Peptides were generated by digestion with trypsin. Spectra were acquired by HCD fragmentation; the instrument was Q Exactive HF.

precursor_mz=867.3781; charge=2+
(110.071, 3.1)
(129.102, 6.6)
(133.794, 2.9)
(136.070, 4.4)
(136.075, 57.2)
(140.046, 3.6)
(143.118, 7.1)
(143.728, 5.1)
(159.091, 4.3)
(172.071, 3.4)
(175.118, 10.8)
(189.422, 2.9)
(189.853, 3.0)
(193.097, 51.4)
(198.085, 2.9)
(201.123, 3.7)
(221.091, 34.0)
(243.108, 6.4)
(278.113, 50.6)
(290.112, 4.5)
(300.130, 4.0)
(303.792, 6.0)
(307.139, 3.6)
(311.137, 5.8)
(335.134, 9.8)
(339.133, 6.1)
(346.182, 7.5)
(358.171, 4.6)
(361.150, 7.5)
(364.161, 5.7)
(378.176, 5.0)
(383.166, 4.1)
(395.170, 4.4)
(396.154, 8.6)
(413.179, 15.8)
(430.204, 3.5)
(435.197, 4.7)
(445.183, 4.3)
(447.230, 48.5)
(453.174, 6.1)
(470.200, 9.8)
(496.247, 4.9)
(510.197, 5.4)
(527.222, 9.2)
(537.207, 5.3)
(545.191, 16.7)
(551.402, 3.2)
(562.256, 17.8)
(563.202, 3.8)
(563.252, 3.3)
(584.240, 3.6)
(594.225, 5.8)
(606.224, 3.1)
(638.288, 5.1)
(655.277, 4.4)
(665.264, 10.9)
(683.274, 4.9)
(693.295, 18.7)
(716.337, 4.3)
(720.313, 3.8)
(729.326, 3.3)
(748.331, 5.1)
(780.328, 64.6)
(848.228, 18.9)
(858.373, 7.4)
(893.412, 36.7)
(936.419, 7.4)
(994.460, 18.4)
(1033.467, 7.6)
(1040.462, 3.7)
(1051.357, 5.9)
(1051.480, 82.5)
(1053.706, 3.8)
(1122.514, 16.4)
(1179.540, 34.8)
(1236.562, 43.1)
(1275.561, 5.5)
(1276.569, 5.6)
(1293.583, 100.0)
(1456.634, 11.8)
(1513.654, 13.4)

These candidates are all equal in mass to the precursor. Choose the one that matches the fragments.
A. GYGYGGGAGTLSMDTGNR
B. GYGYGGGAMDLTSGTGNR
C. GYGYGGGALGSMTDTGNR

(A)

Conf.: 99%
Annotated peaks: 136.075 imm(Y), 172.071 int. GN, 175.118 y1, 193.097 a2, 201.123 int. LS, 221.091 b2, 243.108 int. GGGA, 278.113 b3, 335.134 int. GYGG, 346.182 y3, 430.204 y4-NH3, 447.230 y4, 537.207 b6-H2O, 562.256 y5, 594.225 b7-H2O, 638.288 y14-H2O(2+), 655.277 a8, 665.264 b8-H2O, 683.274 b8, 693.295 y6, 720.313 y15-NH3(2+), 748.331 y16-H2O(2+), 780.328 y7, 858.373 precursor-H2O(2+), 893.412 y8, 936.419 b11-H2O, 994.460 y9, 1033.467 y10-H2O, 1051.480 y10, 1122.514 y11, 1179.540 y12, 1236.562 y13, 1275.561 y14-H2O, 1276.569 y14-H2O iso1, 1293.583 y14, 1456.634 y15, 1513.654 y16